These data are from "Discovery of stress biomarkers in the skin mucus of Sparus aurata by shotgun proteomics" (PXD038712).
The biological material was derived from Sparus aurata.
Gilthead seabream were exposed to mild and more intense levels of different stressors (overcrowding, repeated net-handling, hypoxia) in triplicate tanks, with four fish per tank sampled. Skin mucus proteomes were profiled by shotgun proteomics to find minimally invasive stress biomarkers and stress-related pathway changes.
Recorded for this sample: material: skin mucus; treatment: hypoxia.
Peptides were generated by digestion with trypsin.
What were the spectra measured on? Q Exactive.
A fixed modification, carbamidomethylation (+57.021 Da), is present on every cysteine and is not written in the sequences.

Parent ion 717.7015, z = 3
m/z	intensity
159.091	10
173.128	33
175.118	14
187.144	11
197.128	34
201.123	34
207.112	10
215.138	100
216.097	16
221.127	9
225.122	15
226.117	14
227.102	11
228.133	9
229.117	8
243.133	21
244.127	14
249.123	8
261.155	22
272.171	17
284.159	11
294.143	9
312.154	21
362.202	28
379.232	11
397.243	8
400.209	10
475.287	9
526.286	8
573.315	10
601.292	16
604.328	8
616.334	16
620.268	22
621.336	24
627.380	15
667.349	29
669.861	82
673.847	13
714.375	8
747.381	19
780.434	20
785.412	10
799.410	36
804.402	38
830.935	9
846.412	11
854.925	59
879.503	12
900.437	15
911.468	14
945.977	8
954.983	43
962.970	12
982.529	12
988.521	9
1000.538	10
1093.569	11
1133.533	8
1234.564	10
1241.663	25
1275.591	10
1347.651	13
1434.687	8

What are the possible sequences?
ELSLTNFDTQRLEEITNK
Chance of being right: 99%

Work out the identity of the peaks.
a(2) 215.138
b(2)-H2O 225.122
b(2) 243.133
y(2)-NH3 244.127
y(2) 261.155
b(3)-H2O 312.154
y(3) 362.202
y(4) 475.287
b(5)-H2O 526.286
y(5) 604.328
y(10)++ 616.334
y(11)++ 673.847
y(12)++ 747.381
y(13)++ 804.402
y(14)-NH3++ 846.412
y(14)++ 854.925
y(15)++ 911.468
b(16)++ 945.977
y(16)++ 954.983

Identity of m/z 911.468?
That peak, m/z 911.468, is y(15)++: the last 15 residues (LTNFDTQRLEEITNK), charge 2+.

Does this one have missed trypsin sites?
n = 1; after R11.

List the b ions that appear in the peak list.
b2 and b16.

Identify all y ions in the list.
y2, y3, y4, y5, y10, y11, y12, y13, y14, y15 and y16.